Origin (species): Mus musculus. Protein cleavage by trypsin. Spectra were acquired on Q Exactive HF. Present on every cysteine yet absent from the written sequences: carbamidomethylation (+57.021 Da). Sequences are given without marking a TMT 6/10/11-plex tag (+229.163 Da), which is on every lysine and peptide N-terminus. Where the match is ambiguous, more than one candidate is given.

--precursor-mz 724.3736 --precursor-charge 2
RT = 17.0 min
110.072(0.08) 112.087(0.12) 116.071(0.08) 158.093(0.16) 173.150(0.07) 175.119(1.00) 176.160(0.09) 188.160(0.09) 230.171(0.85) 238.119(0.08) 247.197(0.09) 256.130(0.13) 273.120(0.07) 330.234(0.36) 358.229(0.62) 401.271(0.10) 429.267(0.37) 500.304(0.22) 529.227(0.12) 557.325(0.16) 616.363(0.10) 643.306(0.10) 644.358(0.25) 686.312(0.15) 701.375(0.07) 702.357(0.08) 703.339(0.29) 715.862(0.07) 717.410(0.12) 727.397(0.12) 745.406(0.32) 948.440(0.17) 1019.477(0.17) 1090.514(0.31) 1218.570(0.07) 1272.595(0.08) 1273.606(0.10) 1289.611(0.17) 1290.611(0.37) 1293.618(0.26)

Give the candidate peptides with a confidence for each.
QAAGSTPGTASDR
How sure: 99%
Competing matches: n/a

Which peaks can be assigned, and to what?
175.119 y1+, 230.171 whole tag, 358.229 b1+, 429.267 b2+, 330.234 a1+, 745.406 b6+, 1090.514 y12+, 703.339 y7+, 644.358 b5+, 500.304 b3+, 948.440 y10+, 1019.477 y11+, 557.325 b4+, 158.093 y1-NH3+, 686.312 y7-NH3+, 256.130 internal-TPG, 717.410 a6+, 529.227 internal-PGTASD, 727.397 b6-H2O+, 112.087 immonium R-NH3, 401.271 a2+, 616.363 a5+, 238.119 internal-TPG-H2O, 273.120 y2-NH3+, 715.862 precursor-NH3++

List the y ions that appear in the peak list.
y1, y7, y10, y11 and y12.

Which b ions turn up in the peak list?
b1, b2, b3, b4, b5 and b6.

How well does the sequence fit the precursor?
The expected m/z is 724.3706, making the error +4.2 ppm.